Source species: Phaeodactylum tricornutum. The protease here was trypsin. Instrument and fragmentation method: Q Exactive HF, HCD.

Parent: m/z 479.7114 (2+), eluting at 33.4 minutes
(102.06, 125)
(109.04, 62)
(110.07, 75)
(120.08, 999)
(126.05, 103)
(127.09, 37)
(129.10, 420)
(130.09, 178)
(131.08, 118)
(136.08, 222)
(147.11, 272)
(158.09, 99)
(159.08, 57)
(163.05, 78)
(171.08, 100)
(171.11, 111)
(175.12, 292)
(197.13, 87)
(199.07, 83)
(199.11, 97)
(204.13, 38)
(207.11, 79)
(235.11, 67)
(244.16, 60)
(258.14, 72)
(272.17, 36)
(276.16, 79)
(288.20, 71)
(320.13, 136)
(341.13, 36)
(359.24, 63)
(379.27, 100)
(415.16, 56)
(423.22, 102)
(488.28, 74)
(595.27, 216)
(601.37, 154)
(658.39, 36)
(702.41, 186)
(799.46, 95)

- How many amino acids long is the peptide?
  Length: 8 residues.

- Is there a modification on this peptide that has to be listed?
  Modifications to report: none.

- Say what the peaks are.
  147.11 → y1
276.16 → y2
423.22 → y3
595.27 → y5
129.10 → y1-18
130.09 → y1-17
258.14 → y2-18
199.07 → b2-18
102.06 → a1
320.13 → int. FGD
120.08 → immonium F

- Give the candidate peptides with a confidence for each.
  ESFGDFEK - 0.98

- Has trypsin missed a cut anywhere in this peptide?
  The peptide contains none.

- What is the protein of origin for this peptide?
  Superoxide dismutase (mnsod, D7F7Y5), residues 117 to 124.